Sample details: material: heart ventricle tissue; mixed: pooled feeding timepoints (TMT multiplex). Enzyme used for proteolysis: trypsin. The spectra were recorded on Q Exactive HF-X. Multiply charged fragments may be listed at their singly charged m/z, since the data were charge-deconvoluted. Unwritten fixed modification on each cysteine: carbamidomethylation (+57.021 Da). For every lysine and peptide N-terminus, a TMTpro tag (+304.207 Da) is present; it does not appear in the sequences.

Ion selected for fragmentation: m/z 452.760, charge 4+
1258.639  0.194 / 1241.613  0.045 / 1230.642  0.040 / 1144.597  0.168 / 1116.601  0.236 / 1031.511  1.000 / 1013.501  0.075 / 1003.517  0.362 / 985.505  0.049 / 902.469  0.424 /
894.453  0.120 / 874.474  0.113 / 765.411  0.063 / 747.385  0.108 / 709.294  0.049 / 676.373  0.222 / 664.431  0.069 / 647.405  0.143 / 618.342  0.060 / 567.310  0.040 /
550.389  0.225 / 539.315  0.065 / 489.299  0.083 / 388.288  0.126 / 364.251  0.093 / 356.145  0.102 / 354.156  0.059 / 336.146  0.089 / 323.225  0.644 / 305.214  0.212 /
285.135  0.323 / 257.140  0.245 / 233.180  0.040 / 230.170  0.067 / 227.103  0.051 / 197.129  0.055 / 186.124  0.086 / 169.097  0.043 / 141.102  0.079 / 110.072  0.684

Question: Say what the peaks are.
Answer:
b_6	1031.51
imm. H	110.07
b_5	902.47
a_6	1003.52
a_7	1116.60
y_2	550.39
b_3	676.37
whole tag	305.21
b_8	1258.64
b_7	1144.60
y_3-17	647.41
a_5	874.47
internal PEE	356.15
b_6-18	1013.50
y_3	664.43
internal PE	227.10
b_8-17	1241.61
a_8	1230.64

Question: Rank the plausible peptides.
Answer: HFSPEEINVK [almost certain]

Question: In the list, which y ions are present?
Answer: y2 and y3.

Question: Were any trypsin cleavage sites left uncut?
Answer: No, none.

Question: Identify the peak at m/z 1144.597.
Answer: You are looking at b_7 at m/z 1144.597, which corresponds to the first 7 residues (HFSPEEI), charge 1+.

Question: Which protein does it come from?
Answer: Heat shock protein beta-6 (HSPB6, A0A9F2QYC3), residues 81 to 90.